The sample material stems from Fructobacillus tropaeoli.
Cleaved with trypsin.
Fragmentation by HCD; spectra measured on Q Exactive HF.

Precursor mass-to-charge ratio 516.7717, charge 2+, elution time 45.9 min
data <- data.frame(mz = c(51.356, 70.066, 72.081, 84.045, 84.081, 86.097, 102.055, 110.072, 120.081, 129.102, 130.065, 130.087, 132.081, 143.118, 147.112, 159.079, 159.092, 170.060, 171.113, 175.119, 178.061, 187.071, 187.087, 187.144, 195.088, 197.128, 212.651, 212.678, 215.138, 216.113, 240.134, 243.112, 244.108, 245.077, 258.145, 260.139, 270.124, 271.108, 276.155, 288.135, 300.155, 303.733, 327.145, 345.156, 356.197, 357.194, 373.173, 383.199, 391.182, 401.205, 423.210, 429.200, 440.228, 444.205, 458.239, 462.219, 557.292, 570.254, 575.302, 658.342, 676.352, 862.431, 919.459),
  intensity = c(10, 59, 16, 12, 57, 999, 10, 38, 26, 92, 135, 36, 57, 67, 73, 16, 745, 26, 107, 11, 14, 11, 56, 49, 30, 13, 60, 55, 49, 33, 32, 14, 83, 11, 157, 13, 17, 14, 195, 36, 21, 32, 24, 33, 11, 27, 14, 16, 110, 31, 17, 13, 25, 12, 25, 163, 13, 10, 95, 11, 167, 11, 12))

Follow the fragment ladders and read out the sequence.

For the precursor at m/z 516.7717 in charge state 2+, the neutral mass is 1031.529 Da.

y ladder, starting at 19.018 for water plus a proton, read from the C-terminus:
y1 147.112: +128.094 = K
y2 276.155: +129.043 = E
y3 391.182: +115.027 = D
y4 462.219: +71.037 = A
y5 575.302: +113.083 = L/I
y6 676.352: +101.050 = T
y7 862.431: +186.079 = W
y8 919.459: +57.028 = G
From the final y ion to the full peptide (MH+): 113.08 = L/I

b ladder as read from the N-terminus, with a proton (1.007) as the base:
b2 171.113: +170.106 = possibly A + V, or G + L/I (order not shown)
b3 357.194: +186.081 = W
b4 458.239: +101.045 = T

The matching peptide is LGWTIADEK; 1031.529 Da is its calculated mass. The ladders do not distinguish L from I.

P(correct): 0.99
Marked peaks: {"84.045": "Imm-E-H2O", "84.081": "Imm-K-NH3", "86.097": "Imm-L/I", "102.055": "Imm-E", "129.102": "y1-H2O", "130.087": "y1-NH3", "143.118": "a2", "147.112": "y1", "159.092": "Imm-W", "171.113": "b2", "187.071": "int. AD", "187.144": "int. TI-CO", "197.128": "int. TI-H2O", "215.138": "int. TI", "216.113": "int. GW-CO", "244.108": "int. GW", "245.077": "int. DE", "258.145": "y2-H2O", "260.139": "int. WT-CO", "270.124": "int. WT-H2O", "276.155": "y2", "288.135": "int. WT", "300.155": "int. IAD", "327.145": "int. GWT-H2O", "345.156": "int. GWT", "357.194": "b3", "373.173": "y3-H2O", "391.182": "y3", "401.205": "int. TIAD", "423.210": "y7-NH3^2", "429.200": "int. IADE", "440.228": "b4-H2O", "444.205": "y4-H2O", "458.239": "b4", "462.219": "y4", "557.292": "y5-H2O", "575.302": "y5", "658.342": "y6-H2O", "676.352": "y6", "862.431": "y7", "919.459": "y8"}